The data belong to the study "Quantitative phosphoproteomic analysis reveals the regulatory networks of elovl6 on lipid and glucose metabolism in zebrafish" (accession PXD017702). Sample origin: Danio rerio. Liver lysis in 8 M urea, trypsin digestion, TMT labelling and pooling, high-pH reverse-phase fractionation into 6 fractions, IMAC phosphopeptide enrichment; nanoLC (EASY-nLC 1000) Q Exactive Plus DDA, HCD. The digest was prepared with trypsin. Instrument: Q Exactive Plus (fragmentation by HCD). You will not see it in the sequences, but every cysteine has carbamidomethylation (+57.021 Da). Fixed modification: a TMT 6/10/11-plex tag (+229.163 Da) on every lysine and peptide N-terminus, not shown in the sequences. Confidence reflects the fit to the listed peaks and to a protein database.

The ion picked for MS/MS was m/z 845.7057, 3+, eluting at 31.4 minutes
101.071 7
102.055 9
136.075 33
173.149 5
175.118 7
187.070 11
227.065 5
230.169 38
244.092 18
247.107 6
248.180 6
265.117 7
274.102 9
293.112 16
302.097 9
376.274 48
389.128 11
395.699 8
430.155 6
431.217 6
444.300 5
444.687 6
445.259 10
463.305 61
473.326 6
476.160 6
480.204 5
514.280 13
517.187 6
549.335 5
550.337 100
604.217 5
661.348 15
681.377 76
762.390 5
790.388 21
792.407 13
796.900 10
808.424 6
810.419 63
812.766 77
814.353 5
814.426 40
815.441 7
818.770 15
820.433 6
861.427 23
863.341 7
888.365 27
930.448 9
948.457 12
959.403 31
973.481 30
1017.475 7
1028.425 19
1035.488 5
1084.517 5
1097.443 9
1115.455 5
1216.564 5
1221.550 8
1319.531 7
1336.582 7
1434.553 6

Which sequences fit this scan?
SQS(ph)FEASSGEDQYEMSSK [high]

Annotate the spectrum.
y1 = 376.274; y2 = 463.305; y3 = 550.337; y4 = 681.377; y5 = 810.419; y6 = 973.481; y8 = 1216.564; b2 = 445.259; b5 = 888.365; b6 = 959.403; b10 = 1319.531; b11 = 1434.553; y5-H2O = 792.407; y7-NH3 = 1084.517; b3-H3PO4 = 514.280; b4-H3PO4 = 661.348; b5-H3PO4 = 790.388; b6-H3PO4 = 861.427; b7-H3PO4 = 948.457; b7-H2O = 1028.425; b8-H3PO4 = 1035.488; b8-H2O = 1115.455; b10-H3PO4 = 1221.550; b11-H3PO4 = 1336.582; int. GE = 187.070; int. DQ = 244.092; int. YE-CO = 265.117; int. SGE = 274.102; int. YE = 293.112; int. GED = 302.097; int. SGED = 389.128; int. GEDQ = 430.155; immonium Q = 101.071; immonium E = 102.055; immonium Y = 136.075; cleaved tag = 230.169

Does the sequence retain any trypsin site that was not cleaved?
Zero missed sites.

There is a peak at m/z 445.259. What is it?
The signal at m/z 445.259 is annotated b2: the first 2 residues (SQ), charge 1+.